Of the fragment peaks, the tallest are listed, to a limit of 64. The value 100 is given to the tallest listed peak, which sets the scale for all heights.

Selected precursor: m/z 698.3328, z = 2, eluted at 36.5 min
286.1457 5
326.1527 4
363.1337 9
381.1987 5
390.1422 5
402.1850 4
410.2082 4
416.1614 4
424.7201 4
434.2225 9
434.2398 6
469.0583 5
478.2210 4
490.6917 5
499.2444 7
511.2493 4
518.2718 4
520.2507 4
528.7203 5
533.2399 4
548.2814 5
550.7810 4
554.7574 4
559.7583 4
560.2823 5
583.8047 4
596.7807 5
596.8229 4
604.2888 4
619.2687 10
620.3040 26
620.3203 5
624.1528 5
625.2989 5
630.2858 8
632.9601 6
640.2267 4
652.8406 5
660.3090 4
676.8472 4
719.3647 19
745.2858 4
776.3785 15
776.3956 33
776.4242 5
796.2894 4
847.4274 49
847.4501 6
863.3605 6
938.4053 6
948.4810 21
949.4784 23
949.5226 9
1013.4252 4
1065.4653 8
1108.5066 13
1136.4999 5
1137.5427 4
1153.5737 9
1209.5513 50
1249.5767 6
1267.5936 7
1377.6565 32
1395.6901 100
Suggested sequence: SVTC(+57.02)TAGVWSEAK, probability 99%
Formula: C59H94N16O21S | Matched intensity: 39% | Bonds covered: 8 of 12 | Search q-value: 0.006 | Protein: Complement receptor type 2-like (LOC115167981, A0A674AWI6) | Stretches of unproven order: S1-V2, S10-K13
What each peak is: 1209.5513 (y11+) | 847.4274 (y8+) | 776.3956 (y7+) | 620.3040 (y5+) | 949.4784 (y9+ M+1) | 948.4810 (y9+) | 719.3647 (y6+) | 1108.5066 (y10+) | 434.2225 (y4+) | 363.1337 (int TC(+57.02)T) | 390.1422 (int C(+57.02)TAG) | 554.7574 (y10++)

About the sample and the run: The digesting enzyme was trypsin. MS/MS acquired on timsTOF Pro.